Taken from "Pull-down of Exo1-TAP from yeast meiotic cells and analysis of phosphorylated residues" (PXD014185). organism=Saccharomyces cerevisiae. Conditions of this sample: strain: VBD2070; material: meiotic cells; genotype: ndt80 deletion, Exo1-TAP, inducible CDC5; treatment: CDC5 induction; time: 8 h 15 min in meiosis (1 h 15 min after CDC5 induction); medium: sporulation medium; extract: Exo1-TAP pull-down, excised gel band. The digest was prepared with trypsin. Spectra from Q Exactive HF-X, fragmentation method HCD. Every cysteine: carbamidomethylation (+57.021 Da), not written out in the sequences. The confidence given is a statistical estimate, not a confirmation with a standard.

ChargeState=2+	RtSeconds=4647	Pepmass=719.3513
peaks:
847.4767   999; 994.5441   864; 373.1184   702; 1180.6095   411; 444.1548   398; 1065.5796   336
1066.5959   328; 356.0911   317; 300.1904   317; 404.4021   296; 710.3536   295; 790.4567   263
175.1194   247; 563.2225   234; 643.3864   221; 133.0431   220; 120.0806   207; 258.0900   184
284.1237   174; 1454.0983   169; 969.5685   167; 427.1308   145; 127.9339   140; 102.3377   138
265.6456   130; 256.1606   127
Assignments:
F immonium	120.0806
a1	133.0431
y1	175.1194
b2	258.0900
internal PDA	284.1237
b3	373.1184
b4	444.1548
y5	643.3864
y6	790.4567
y7	847.4767
y8	994.5441
y9	1065.5796
y10	1180.6095
Candidates: {"CPDAFGFINQLR": 0.99}
Share of listed intensity explained: 65%
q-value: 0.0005
Protein: MutS protein homolog 5 (MSH5, Q12175)
Protein positions: 338-349
Species: Saccharomyces cerevisiae
Measured neutral mass: 1436.688 Da